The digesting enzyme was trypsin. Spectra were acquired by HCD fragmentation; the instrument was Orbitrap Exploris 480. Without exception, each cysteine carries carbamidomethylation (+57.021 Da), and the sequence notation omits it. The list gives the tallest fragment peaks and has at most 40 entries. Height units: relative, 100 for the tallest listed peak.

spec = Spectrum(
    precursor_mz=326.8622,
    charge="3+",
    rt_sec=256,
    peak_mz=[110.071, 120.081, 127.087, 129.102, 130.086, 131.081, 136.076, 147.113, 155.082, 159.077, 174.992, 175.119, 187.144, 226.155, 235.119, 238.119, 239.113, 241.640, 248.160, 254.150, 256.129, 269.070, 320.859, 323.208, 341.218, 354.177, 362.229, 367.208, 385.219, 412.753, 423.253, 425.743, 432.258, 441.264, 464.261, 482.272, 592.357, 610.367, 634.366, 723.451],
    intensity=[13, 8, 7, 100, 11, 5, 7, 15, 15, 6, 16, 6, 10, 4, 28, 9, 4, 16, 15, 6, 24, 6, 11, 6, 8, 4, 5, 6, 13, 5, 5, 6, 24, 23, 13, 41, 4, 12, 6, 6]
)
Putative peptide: PGTIKPHTK
Confidence: 90%
Mods: none
Theoretical neutral mass: 977.5658 Da
Error: -1.1 ppm
Matched intensity: 82%
Bond coverage: 8 of 8
Order not shown by the fragments: none
Matched peaks:
147.113 y1 +K
248.160 y2 +T
385.219 y3 +H
482.272 y4 +P
241.640 y4^2
610.367 y5 +K
723.451 y6 +I
362.229 y6^2
412.753 y7^2 +T
441.264 y8^2 +G
155.082 b2 +PG
256.129 b3 +T
129.102 y1-H2O
130.086 y1-NH3
367.208 y3-H2O
464.261 y4-H2O
592.357 y5-H2O
432.258 y8-H2O^2
238.119 b3-H2O
127.087 a2
320.859 parent-H2O^3
131.081 internal-GT-CO
159.077 internal-GT
226.155 internal-KP
235.119 internal-PH
239.113 internal-HT
110.071 imm(H)